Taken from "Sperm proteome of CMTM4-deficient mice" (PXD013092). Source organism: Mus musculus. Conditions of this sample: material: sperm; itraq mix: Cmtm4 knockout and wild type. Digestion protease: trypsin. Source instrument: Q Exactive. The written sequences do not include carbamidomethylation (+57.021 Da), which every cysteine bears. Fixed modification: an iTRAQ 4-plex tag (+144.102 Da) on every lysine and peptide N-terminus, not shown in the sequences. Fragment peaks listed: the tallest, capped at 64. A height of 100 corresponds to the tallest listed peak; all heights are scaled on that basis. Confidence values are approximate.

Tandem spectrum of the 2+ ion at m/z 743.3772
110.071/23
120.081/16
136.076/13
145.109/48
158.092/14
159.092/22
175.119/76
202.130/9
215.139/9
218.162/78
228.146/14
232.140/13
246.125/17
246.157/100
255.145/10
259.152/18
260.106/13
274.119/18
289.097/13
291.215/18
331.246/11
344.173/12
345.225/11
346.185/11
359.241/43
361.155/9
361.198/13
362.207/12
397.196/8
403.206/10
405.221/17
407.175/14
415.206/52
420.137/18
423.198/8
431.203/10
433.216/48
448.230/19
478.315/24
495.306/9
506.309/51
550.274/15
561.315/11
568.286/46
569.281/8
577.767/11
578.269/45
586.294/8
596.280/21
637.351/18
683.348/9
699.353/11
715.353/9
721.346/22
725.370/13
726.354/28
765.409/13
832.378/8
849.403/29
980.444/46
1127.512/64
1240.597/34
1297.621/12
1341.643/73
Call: TIFMQCISWR (99%)
Mods: only the fixed ones
Molecular formula: C64[13C]3H104N17[15N]O16S2
Calculated mass: 1484.7390 Da
Error: +0.6 ppm
Backbone bonds with an ion: 9 of 9
Protein: Leucine-rich colipase-like protein 1 (Lrcol1, Q3URS3)
Taxon: Mus musculus
Order taken from the database: none
Ions assigned: imm. F at 120.08; whole tag at 145.11; y1-NH3 at 158.09; imm. W at 159.09; y1 at 175.12; a1 at 218.16; int SW-CO at 246.13; b1 at 246.16; int MQ at 260.11; int SW at 274.12; int QC at 289.10; a2 at 331.25; y2-NH3 at 344.17; b2 at 359.24; int CIS at 361.16; y2 at 361.20; int FMQ at 407.18; int MQC at 420.14; y3-NH3 at 431.20; y3 at 448.23; a3 at 478.32; b3 at 506.31; y4 at 561.32; b4 at 637.35; y5 at 721.35; b5 at 765.41; y6-NH3 at 832.38; y6 at 849.40; y7 at 980.44; y8 at 1127.51; y9 at 1240.60